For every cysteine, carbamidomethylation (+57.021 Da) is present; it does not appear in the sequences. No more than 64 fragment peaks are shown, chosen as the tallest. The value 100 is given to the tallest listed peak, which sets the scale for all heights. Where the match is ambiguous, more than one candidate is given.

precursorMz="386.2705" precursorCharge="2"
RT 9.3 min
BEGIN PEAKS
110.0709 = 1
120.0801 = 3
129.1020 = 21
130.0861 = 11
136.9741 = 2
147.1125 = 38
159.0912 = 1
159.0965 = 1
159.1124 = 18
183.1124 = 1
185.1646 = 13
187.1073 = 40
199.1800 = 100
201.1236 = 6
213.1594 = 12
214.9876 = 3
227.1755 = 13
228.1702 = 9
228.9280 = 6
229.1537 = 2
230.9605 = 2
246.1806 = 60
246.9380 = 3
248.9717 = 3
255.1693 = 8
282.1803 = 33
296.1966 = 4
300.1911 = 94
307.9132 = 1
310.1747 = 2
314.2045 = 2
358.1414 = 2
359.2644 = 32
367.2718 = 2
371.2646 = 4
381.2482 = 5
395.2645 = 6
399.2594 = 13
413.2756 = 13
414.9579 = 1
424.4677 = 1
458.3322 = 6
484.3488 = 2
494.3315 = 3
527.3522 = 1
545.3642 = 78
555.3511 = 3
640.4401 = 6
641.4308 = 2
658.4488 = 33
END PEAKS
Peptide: LLSVIVK 50%; LLSVLVK 50%
Interpreted peaks, assuming the first: y1 at 147.1125; y2 at 246.1806; y3 at 359.2644; y4 at 458.3322; y5 at 545.3642; y6 at 658.4488; b2 at 227.1755; b3 at 314.2045; b4 at 413.2756; y1-H2O at 129.1020; y1-NH3 at 130.0861; y2-H2O at 228.1702; y2-NH3 at 229.1537; y5-H2O at 527.3522; y6-H2O at 640.4401; b3-H2O at 296.1966; b4-H2O at 395.2645; a2 at 199.1800; int SV-CO at 159.1124; int LS-H2O at 183.1124; int VI-CO at 185.1646; int SV at 187.1073; int LS at 201.1236; int VI at 213.1594; int LSV-H2O at 282.1803; int LSV at 300.1911; int SVIV at 399.2594

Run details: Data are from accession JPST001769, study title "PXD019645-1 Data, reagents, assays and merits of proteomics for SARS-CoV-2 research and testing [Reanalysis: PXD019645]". Proteins were digested with trypsin. Instrument: Orbitrap Fusion Lumos.